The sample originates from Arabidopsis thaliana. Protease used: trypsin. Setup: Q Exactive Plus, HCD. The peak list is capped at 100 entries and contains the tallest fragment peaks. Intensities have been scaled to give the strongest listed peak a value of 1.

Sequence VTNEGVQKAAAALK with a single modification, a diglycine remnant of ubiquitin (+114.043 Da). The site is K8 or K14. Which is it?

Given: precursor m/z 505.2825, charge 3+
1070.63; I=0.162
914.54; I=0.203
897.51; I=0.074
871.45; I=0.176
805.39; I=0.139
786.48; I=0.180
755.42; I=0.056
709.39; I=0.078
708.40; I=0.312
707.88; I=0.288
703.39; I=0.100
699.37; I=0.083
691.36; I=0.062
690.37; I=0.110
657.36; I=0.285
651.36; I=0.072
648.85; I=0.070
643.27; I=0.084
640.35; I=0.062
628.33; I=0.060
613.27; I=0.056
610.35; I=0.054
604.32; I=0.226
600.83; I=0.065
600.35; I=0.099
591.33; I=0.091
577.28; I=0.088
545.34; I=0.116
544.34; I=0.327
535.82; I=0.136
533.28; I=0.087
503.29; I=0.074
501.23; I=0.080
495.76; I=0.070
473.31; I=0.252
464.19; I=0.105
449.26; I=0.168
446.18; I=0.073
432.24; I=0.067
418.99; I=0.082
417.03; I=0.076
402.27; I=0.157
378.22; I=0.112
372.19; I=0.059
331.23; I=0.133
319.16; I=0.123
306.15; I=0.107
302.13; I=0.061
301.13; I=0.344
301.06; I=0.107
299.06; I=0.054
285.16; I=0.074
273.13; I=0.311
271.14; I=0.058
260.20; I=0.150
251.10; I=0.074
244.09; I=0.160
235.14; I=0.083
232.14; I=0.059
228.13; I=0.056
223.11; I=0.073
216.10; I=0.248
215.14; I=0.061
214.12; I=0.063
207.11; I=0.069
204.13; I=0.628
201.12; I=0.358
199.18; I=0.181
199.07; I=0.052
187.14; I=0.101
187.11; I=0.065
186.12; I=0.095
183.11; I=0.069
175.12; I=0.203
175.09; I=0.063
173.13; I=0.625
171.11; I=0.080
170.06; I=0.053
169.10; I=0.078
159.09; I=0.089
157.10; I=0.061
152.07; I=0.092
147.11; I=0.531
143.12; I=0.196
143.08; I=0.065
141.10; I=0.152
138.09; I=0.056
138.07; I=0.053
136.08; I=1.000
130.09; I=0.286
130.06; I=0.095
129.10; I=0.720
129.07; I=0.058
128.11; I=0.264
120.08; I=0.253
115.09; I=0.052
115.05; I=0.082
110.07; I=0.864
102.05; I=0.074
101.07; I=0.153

The modification is placed on K8, which gives VTNEGVQK[GG]AAAALK. The modification must be on K8, not on K14, to fit y1 at 147.11, y5 at 473.31 and y6 at 544.34.

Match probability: 0.99
Matched peaks: [(129.10, "y1-H2O"), (173.13, "a2"), (147.11, "y1"), (201.12, "b2"), (544.34, "y6"), (707.88, "y13(2+)"), (130.09, "y1-NH3"), (657.36, "y12(2+)"), (473.31, "y5"), (914.54, "y8"), (786.48, "y7"), (449.26, "y8-NH3(2+)"), (1070.63, "y10"), (402.27, "y4"), (101.07, "imm. Q"), (260.20, "y2"), (535.82, "y10(2+)"), (331.23, "y3"), (600.35, "y11(2+)"), (591.33, "y11-H2O(2+)"), (699.37, "y13-NH3(2+)"), (501.23, "b5"), (285.16, "int GVQ"), (897.51, "y8-NH3"), (102.05, "imm. E"), (648.85, "y12-NH3(2+)"), (183.11, "b2-H2O"), (214.12, "int AAA")]